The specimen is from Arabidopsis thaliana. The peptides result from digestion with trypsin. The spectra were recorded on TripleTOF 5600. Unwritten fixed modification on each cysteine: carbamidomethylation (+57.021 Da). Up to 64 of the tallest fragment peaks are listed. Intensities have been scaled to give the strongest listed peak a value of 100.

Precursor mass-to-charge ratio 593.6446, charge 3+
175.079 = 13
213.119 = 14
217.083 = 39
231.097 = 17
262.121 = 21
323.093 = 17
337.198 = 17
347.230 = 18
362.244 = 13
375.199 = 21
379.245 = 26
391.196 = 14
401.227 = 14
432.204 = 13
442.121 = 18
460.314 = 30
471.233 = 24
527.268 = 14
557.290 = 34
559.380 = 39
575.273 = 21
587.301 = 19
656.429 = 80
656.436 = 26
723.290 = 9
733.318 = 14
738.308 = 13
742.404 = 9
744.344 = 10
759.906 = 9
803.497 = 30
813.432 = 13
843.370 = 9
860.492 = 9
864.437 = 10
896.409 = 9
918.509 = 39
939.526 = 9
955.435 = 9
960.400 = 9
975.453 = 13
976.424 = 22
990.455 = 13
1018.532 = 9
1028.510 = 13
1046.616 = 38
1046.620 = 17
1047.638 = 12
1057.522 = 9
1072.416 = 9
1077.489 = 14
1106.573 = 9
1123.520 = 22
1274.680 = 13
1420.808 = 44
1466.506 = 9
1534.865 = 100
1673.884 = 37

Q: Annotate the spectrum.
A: [(217.08, "a2"), (347.23, "y3"), (391.20, "int. KDF"), (460.31, "y4"), (559.38, "y5"), (656.44, "y6"), (733.32, "b6"), (803.50, "y7"), (976.42, "b8"), (1046.62, "y9"), (1123.52, "b9"), (1420.81, "y12"), (1534.87, "y13")]

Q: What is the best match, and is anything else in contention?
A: DENFNIKDFPVLSLK
ID confidence: confident

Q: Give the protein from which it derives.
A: Transmembrane protein (At2g18690, A0A654EVK9), residues 123 to 137; it is shared, with other genes numbering 4.